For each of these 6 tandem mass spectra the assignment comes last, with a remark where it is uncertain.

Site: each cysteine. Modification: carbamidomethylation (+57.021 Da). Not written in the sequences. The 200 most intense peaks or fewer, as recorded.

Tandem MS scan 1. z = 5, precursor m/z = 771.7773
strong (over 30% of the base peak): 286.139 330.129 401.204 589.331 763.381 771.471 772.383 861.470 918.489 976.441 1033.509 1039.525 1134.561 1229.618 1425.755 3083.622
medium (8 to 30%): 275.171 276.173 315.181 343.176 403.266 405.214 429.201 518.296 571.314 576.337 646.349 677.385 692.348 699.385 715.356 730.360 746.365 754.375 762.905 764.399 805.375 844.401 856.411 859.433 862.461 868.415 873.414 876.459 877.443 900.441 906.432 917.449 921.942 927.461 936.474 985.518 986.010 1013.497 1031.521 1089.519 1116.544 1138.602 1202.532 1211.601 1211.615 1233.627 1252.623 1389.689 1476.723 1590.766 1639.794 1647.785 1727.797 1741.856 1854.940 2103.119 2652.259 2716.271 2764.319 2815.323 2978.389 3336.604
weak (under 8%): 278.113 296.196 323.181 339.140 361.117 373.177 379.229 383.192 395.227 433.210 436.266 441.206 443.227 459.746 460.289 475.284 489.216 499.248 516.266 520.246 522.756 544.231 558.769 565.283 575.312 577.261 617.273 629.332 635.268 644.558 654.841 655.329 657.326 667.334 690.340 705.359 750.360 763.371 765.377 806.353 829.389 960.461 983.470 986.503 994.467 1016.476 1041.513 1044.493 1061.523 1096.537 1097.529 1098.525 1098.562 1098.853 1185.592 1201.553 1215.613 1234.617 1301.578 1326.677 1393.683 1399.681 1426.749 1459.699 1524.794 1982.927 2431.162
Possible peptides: none found

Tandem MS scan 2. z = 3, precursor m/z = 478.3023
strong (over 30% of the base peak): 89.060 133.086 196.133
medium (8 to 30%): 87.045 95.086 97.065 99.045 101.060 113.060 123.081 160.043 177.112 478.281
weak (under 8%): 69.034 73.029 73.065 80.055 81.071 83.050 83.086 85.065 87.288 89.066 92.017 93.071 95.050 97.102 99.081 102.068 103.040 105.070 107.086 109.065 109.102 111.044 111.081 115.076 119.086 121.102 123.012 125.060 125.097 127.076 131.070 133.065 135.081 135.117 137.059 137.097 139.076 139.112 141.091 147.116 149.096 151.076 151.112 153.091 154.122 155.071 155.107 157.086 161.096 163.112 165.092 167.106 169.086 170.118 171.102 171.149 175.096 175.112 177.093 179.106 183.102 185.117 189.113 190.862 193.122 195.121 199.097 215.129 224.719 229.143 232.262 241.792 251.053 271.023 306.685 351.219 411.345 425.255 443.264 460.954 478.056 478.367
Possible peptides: no confident match

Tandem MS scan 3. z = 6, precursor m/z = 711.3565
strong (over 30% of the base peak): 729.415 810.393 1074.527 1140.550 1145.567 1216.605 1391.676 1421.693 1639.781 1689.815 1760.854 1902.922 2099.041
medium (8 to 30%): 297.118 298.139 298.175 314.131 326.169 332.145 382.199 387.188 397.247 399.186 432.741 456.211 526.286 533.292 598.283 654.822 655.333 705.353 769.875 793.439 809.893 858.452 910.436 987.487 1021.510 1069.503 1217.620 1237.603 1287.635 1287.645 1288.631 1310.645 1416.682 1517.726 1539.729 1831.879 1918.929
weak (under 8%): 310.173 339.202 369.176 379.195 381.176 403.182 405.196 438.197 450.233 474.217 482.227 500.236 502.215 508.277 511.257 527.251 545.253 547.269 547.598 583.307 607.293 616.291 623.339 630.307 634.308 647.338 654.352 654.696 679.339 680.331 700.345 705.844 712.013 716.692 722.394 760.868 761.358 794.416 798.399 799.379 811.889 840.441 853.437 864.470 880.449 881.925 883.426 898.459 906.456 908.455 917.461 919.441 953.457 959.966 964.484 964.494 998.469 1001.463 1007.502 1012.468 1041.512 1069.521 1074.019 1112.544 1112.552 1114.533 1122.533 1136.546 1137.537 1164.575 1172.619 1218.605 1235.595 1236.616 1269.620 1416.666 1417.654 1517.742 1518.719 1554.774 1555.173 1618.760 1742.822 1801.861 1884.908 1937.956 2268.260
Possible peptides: unassigned

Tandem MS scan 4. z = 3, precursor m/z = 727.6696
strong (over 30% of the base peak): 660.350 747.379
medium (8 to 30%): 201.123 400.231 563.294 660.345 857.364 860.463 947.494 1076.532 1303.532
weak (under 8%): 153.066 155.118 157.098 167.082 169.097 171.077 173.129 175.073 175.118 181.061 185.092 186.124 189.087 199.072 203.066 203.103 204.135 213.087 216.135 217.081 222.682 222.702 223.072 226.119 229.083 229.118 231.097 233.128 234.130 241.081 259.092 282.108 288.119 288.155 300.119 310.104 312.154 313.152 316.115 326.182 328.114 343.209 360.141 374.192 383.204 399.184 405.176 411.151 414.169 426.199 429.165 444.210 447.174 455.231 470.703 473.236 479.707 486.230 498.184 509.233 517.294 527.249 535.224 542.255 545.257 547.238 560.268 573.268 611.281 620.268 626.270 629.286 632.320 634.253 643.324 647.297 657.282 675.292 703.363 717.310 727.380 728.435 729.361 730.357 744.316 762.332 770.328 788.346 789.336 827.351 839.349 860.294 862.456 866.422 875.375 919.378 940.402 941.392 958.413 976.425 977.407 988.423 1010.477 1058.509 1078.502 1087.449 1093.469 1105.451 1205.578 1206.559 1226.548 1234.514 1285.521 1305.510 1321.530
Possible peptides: unassigned

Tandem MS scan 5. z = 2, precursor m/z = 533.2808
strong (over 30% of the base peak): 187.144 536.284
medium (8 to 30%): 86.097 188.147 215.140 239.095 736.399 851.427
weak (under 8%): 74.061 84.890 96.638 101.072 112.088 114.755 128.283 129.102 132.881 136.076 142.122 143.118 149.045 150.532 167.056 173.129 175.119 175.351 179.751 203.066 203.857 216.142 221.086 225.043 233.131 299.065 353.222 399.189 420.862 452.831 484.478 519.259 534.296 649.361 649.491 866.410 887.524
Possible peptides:
- TIDSIPYTR (favoured, 80%)
What each peak is: 175.12 (y1), 536.28 (y4), 736.40 (y6), 851.43 (y7), 215.14 (b2), 519.26 (y4-NH3), 399.19 (b4-H2O), 74.06 (a1), 187.14 (a2), 203.07 (int(DS)), 86.10 (imm. L/I), 112.09 (imm. R-NH3), 136.08 (imm. Y), 188.15 (a2 13C), 216.14 (b2 13C)

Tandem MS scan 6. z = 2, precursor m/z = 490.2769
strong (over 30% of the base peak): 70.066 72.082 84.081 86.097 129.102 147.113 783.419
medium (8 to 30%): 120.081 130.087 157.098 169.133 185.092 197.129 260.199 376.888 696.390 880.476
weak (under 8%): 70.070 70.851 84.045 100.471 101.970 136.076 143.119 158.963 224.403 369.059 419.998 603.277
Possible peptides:
- VPSYTTALK (probable, 90%)
Precursor mass error: +0.7 ppm | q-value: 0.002 | Residues whose order the peaks leave open: Y4-A7
What each peak is: 147.11 (y1), 260.20 (y2), 696.39 (y6), 783.42 (y7), 880.48 (y8), 197.13 (b2), 129.10 (y1-H2O), 130.09 (y1-NH3), 169.13 (a2), 157.10 (int(PS-CO)), 185.09 (int(PS)), 70.07 (imm. P), 72.08 (imm. V), 84.08 (imm. K-NH3), 86.10 (imm. L/I), 136.08 (imm. Y)

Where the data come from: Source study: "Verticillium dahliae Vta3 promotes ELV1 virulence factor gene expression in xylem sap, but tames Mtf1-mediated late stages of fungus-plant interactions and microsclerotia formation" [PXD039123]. The origin of the sample is Verticillium dahliae JR2. The study examines how the transcription factor Vta3 of the tomato wilt fungus Verticillium dahliae controls virulence genes and the regulator Mtf1. For proteomics, GFP-Trap pull-downs from the wild type, a free-GFP strain and a Vta3-GFP strain tested whether Mtf1 co-purifies with Vta3. The protease here was trypsin. Instrument = Q Exactive HF. The software merged each recognised isotope cluster into one peak at charge 1.